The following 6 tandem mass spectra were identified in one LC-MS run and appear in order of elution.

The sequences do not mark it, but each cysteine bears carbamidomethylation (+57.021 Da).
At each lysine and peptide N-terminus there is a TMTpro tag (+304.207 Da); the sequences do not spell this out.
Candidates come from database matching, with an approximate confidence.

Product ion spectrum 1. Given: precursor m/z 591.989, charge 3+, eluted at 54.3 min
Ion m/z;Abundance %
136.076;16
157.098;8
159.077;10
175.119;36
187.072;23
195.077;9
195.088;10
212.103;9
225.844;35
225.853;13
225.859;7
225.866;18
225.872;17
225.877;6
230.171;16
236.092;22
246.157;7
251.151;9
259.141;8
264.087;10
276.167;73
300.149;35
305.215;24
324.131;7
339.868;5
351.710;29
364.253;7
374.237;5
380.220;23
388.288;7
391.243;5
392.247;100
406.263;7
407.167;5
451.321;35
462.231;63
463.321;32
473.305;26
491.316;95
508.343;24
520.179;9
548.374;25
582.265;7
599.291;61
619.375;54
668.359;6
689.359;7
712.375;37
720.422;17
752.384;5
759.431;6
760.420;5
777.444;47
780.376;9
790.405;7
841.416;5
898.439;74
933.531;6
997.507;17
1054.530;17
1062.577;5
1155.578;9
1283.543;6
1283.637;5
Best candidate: SVQTGVGELHGETR
Confidence: 99%
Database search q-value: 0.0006
Labelled peaks: 157.098: int. GV | 159.077: int. TG | 175.119: y1+ | 187.072: int. GE | 195.088: int. HG | 251.151: int. LH | 259.141: y2-NH3+ | 276.167: y2+ | 300.149: y5++ | 305.215: cleaved tag | 324.131: int. HGE | 364.253: a1+ | 392.247: b1+ | 462.231: y4+ | 463.321: a2+ | 473.305: b2-H2O+ | 491.316: b2+ | 582.265: y5-NH3+ | 599.291: y5+ | 619.375: b3+ | 712.375: y6+ | 720.422: b4+ | 759.431: b5-H2O+ | 760.420: b5-NH3+ | 777.444: b5+ | 841.416: y7+ | 898.439: y8+ | 933.531: b7+ | 997.507: y9+ | 1054.530: y10+ | 1062.577: b8+ | 1155.578: y11+ | 1283.637: y12+

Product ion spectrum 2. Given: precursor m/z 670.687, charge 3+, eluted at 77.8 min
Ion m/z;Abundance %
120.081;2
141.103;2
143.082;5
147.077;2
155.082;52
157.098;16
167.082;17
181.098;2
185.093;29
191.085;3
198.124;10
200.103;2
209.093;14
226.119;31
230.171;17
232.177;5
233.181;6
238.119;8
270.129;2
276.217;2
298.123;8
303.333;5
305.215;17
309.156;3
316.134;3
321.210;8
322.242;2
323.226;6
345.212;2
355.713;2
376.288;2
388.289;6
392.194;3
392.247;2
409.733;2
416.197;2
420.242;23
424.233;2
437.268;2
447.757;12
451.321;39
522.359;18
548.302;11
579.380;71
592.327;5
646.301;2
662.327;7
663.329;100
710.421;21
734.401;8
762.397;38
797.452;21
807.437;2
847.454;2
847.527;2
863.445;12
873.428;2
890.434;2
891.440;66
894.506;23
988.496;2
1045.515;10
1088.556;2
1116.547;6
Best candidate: DQDVEPGAPSMGAK
Confidence: 99%
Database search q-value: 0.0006
Labelled peaks: 155.082: int. PG | 157.098: int. PS-CO | 167.082: int. PS-H2O | 185.093: int. PS | 226.119: int. PGA | 298.123: int. PSM-H2O | 305.215: cleaved tag | 316.134: int. PSM | 355.713: y4++ | 392.247: a1+ | 420.242: b1+ | 447.757: y6++ | 451.321: y1+ | 522.359: y2+ | 548.302: b2+ | 579.380: y3+ | 646.301: b3-NH3+ | 663.329: b3+ | 710.421: y4+ | 734.401: a4+ | 762.397: b4+ | 797.452: y5+ | 863.445: a5+ | 873.428: b5-H2O+ | 891.440: b5+ | 894.506: y6+ | 988.496: b6+ | 1045.515: b7+ | 1088.556: a8+ | 1116.547: b8+

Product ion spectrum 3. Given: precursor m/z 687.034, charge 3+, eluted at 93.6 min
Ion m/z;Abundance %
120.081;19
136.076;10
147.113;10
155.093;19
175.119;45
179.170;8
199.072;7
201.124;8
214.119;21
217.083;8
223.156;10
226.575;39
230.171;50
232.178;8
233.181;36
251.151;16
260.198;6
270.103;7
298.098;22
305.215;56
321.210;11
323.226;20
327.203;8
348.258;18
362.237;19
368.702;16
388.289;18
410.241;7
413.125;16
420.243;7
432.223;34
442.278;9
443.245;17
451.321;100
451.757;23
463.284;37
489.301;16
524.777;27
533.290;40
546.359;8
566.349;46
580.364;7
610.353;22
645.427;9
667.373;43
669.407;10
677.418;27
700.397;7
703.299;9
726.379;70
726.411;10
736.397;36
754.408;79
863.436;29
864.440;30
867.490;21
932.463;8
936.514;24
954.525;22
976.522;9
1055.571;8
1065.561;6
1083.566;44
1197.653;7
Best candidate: GTFGSLSELHCDK
Confidence: 99%
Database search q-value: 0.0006
Labelled peaks: 120.081: F immonium | 199.072: int. SE-H2O | 201.124: int. SL | 217.083: int. SE | 223.156: int. LH-CO | 251.151: int. LH | 270.103: int. HC-CO | 298.098: int. HC | 305.215: cleaved tag | 362.237: b1+ | 413.125: int. HCD | 432.223: y4++ | 451.321: y1+ | 463.284: b2+ | 566.349: y2+ | 610.353: b3+ | 667.373: b4+ | 726.379: y3+ | 726.411: a5+ | 736.397: b5-H2O+ | 754.408: b5+ | 863.436: y4+ | 864.440: y4+ isotope | 867.490: b6+ | 936.514: b7-H2O+ | 954.525: b7+ | 976.522: y5+ | 1055.571: a8+ | 1065.561: b8-H2O+ | 1083.566: b8+

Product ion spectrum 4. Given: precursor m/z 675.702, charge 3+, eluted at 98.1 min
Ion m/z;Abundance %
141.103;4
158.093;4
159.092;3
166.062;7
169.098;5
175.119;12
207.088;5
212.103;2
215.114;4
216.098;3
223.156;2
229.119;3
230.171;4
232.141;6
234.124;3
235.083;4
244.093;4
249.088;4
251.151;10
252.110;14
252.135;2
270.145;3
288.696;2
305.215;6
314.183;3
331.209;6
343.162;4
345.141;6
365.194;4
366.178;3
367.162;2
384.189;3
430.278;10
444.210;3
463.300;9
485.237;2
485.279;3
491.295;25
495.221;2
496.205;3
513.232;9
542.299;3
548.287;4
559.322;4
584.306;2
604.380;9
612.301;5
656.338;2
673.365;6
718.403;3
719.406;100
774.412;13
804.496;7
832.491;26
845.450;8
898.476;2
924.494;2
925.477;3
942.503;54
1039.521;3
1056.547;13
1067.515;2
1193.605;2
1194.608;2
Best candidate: WIDIHNPATNEVVGR
Confidence: 99%
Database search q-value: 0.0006
Labelled peaks: 141.103: int. PA-CO | 158.093: y1-NH3+ | 159.092: W immonium | 169.098: int. PA | 175.119: y1+ | 212.103: int. NP | 215.114: y2-NH3+ | 216.098: int. TN | 223.156: int. IH-CO | 229.119: int. ID | 232.141: y2+ | 244.093: int. NE | 251.151: int. IH | 252.110: int. HN | 252.135: int. PAT-H2O | 270.145: int. PAT | 305.215: cleaved tag | 314.183: y3-NH3+ | 331.209: y3+ | 343.162: int. NEV | 345.141: int. TNE | 365.194: int. IHN | 366.178: int. DIH | 384.189: int. NPAT | 430.278: y4+ | 444.210: int. TNEV | 463.300: a1+ | 485.279: b5++ | 491.295: b1+ | 513.232: int. PATNE | 542.299: b6++ | 559.322: y5+ | 604.380: b2+ | 612.301: int. PATNEV | 656.338: y6-NH3+ | 673.365: y6+ | 719.406: b3+ | 774.412: y7+ | 804.496: a4+ | 832.491: b4+ | 845.450: y8+ | 924.494: y9-H2O+ | 925.477: y9-NH3+ | 942.503: y9+ | 1039.521: y10-NH3+ | 1056.547: y10+ | 1193.605: y11+ | 1194.608: y11+ isotope

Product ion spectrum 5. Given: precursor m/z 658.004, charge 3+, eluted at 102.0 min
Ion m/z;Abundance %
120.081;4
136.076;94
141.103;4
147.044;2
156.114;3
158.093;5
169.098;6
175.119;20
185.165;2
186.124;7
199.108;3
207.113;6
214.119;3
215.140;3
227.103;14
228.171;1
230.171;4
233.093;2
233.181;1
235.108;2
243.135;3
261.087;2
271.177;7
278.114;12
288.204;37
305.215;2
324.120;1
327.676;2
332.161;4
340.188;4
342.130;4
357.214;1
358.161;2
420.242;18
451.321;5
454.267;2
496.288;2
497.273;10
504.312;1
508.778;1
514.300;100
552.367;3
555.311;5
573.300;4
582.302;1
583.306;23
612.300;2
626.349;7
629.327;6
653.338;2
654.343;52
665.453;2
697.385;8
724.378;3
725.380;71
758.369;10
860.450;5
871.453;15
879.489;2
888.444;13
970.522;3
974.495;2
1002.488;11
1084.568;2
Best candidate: DYAAYNVLEDPELR
Confidence: 99%
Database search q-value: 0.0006
Labelled peaks: 136.076: Y immonium | 158.093: y1-NH3+ | 175.119: y1+ | 186.124: int. NV-CO | 199.108: int. PE-CO | 207.113: int. YA-CO | 214.119: int. NV | 215.140: int. LE-CO | 227.103: int. PE | 235.108: int. YA | 243.135: int. LE | 271.177: y2-NH3+ | 278.114: int. YN | 288.204: y2+ | 305.215: cleaved tag | 324.120: int. EDP-H2O | 340.188: int. PEL | 342.130: int. EDP | 358.161: int. LED | 420.242: b1+ | 496.288: y4-H2O+ | 497.273: y4-NH3+ | 514.300: y4+ | 555.311: a2+ | 583.306: b2+ | 612.300: y5-NH3+ | 626.349: a3+ | 629.327: y5+ | 654.343: b3+ | 697.385: a4+ | 725.380: b4+ | 758.369: y6+ | 860.450: a5+ | 871.453: y7+ | 888.444: b5+ | 970.522: y8+ | 974.495: a6+ | 1002.488: b6+ | 1084.568: y9+

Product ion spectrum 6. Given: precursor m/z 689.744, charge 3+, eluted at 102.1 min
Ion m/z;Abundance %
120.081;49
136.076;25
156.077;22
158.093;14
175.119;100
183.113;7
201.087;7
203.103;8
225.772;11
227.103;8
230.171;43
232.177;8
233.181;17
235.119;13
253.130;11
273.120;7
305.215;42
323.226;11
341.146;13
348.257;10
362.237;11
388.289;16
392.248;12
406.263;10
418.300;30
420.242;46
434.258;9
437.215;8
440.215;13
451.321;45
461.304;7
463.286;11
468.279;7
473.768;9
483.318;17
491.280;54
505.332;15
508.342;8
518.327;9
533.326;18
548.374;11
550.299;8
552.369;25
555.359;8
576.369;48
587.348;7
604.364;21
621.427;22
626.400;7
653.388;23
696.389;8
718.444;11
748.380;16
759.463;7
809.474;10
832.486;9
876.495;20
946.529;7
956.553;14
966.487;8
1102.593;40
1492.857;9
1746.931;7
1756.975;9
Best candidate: DIKPENVLLFDR
Confidence: 99%
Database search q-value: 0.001
Labelled peaks: 120.081: F immonium | 158.093: y1-NH3+ | 175.119: y1+ | 273.120: y2-NH3+ | 305.215: cleaved tag | 341.146: int. PEN | 392.248: a1+ | 420.242: b1+ | 437.215: y3+ | 440.215: int. PENV | 483.318: b3++ | 505.332: a2+ | 533.326: b2+ | 550.299: y4+ | 653.388: b6++ | 759.463: b8++ | 876.495: y7+ | 1102.593: y9+

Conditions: The sample under study is from Rattus norvegicus. Experimental condition: material: whole brain. Enzyme used for proteolysis: trypsin. Instrument and fragmentation method: Orbitrap Fusion, HCD.